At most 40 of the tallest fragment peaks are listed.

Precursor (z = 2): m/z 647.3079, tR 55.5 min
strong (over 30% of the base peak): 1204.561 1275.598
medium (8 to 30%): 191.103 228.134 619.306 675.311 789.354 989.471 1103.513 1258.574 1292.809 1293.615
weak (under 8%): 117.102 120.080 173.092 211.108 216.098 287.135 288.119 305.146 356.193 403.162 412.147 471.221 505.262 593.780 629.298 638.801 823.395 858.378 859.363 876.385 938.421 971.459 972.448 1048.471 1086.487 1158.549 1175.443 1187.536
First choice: VQQDGFNSLNTA
Probability: 0.99
Error: +1.2 ppm; From protein: Serine/threonine-protein phosphatase 2B catalytic subunit beta isoform (PPP3CB, P16298); Neutral mass: 1292.601 Da; Order not shown by the fragments: V1-Q2, G5-F6
Ion assignments: 1204.561 b11; 1293.615 parent; 675.311 b6; 989.471 b9; 1103.513 b10; 191.103 y2; 228.134 b2; 619.306 y6; 789.354 b7; 876.385 b8; 287.135 y3-18; 1187.536 b11-17; 216.098 int NT; 120.080 F immonium; 305.146 y3; 505.262 y5; 938.421 y9; 356.193 b3; 858.378 b8-18; 1086.487 b10-17; 638.801 parent-17^2+; 1048.471 y10-18; 211.108 b2-17; 972.448 b9-17; 823.395 y8; 859.363 b8-17; 471.221 b4; 173.092 y2-18; 971.459 b9-18; 288.119 y3-17

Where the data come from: The sample was sourced from Homo sapiens. Experimental condition: run type: fraction series; strain: SK-N-MC expressing HLA-A*02:01; material: cells; health: Ewing sarcoma; treatment: untreated; extract: HLA class I peptides (bb7.2 immunoprecipitation); fraction: 4. No protease digestion was performed before the peptides were measured. The instrument used was Orbitrap Fusion.